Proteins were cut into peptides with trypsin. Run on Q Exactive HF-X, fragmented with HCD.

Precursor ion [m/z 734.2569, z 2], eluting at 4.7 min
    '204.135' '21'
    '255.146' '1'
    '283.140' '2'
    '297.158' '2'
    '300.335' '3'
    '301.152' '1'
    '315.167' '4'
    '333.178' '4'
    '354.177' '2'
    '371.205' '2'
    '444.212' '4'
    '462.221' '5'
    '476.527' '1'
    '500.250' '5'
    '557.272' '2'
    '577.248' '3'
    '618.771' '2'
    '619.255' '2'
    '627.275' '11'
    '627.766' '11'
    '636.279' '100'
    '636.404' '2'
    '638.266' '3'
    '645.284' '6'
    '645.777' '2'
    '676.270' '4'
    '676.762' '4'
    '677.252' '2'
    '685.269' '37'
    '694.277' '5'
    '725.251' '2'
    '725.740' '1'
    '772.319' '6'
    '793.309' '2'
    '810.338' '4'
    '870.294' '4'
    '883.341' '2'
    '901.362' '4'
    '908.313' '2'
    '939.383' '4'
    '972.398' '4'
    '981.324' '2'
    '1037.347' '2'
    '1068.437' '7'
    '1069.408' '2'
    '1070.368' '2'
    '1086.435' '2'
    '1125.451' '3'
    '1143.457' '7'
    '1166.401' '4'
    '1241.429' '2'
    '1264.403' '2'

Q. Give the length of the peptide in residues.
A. Peptide length = 13 residues.

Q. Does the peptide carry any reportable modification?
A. Yes (phosphorylation on S7 and phosphorylation on S8).

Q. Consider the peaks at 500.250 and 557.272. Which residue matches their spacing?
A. Gap: 57.022 | Match: glycine (G) | Residue mass: 57.021

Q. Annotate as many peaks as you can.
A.
204.135,y2
333.178,y3
462.221,y4
577.248,y5
371.205,b4
500.250,b5
557.272,b6
315.167,y3-H2O
444.212,y4-H2O
870.294,y8-H3PO4
1070.368,y10-H3PO4
1241.429,y12-H3PO4
283.140,b3-NH3
354.177,b4-NH3
908.313,b9-H3PO4
1166.401,b11-H3PO4
685.269,p-H3PO4^2
725.251,p-H2O^2
725.740,p-NH3^2

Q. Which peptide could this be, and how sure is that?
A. KGNAEGS(+79.97)S(+79.97)DEEGK
Confidence: high

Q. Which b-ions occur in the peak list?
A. b4, b5 and b6.

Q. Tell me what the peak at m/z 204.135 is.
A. At m/z 204.135: y2, corresponding to the last 2 residues (GK), charge 1+.

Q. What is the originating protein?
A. Hepatoma-derived growth factor (HDGF, P51858), residues 126 to 138.